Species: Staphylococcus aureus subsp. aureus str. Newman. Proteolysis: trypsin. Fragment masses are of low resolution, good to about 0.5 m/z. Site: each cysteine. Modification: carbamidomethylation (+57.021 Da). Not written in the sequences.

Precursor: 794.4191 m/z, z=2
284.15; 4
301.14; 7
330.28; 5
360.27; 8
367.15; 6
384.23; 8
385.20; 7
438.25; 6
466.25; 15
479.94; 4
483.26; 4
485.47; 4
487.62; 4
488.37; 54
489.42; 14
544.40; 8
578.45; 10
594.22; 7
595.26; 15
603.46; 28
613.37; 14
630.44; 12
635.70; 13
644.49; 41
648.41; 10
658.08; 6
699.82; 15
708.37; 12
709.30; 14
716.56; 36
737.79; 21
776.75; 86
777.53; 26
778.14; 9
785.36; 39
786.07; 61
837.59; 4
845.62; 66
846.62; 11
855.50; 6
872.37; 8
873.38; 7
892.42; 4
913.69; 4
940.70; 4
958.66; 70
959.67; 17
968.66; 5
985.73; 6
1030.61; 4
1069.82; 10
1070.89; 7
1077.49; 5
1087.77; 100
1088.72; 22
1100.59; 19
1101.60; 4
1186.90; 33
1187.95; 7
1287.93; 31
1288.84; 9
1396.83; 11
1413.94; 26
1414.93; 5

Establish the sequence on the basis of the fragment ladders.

Converting the precursor at m/z 794.4191 (2+) to neutral mass gives 1586.824 Da.

Beginning at water plus a proton (19.018), read the y ions from the C-terminus:
y ion 360.27: +341.25 = an unread stretch
y ion 488.37: +128.10 = K/Q
y ion 603.46: +115.09 = D
y ion 716.56: +113.10 = L/I
y ion 845.62: +129.06 = E
y ion 958.66: +113.04 = L/I
y ion 1087.77: +129.11 = E
y ion 1186.90: +99.13 = V
y ion 1287.93: +101.03 = T
Last y -> MH+ (whole peptide): 299.90 = a gap, perhaps H + Y, or N + W

b series, read from the N-terminus, beginning at a proton (1.007):
b ion 301.14: +300.13 = a gap, perhaps H + Y, or N + W
b ion 630.44: +329.30 = an unread stretch
b ion 872.37: +241.93 = a gap, perhaps E + L/I, or K/Q + N
b ion 985.73: +113.36 = L/I
b ion 1100.59: +114.86 = D
b ion 1413.94: +313.35 = an unread stretch
Final b -> MH+ less water: 155.88 = R

Between the cleavages of b 1413.94 and y 360.27, by the precursor mass: 185.37 = a gap, perhaps A + N, or G + K/Q

These steps get as far as <300.13>TVELELD(K/Q)<185.37>R, leaving the gaps open. Leu and Ile weigh the same, so both are written L.

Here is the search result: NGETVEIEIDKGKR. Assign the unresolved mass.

The gap of 300.13 is NGE, calculated 300.107.
The gap of 185.37 is GK, calculated 185.116.
Its calculated mass is 1586.826 Da, and the precursor gives 1586.824.

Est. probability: 99%
Peak assignments: y9 1087.77, y8 958.66, y7 845.62, y4 488.37, y11²⁺ 644.49, prec-H2O²⁺ 785.36, y6 716.56, y10 1186.90, y11 1287.93, y5 603.46, b13 1413.94, y9 isotope 1088.72, y13²⁺ 737.79, b10 1100.59, y8 isotope 959.67, y12²⁺ 709.30, y4 isotope 489.42, b6-NH3 613.37, y11-H2O²⁺ 635.70, b6 630.44, y7 isotope 846.62, b13-NH3 1396.83, y9-H2O 1069.82, y11 isotope 1288.84, y3 360.27, y9²⁺ 544.40, b4-H2O 384.23, b8 872.37, y9-H2O isotope 1070.89, y10 isotope 1187.95, b3 301.14, b9 985.73, b8-NH3 855.50, b9-NH3 968.66, b13 isotope 1414.93, b3-NH3 284.15, y8-H2O 940.70, b10 isotope 1101.60, y8²⁺ 479.94, b5-H2O 483.26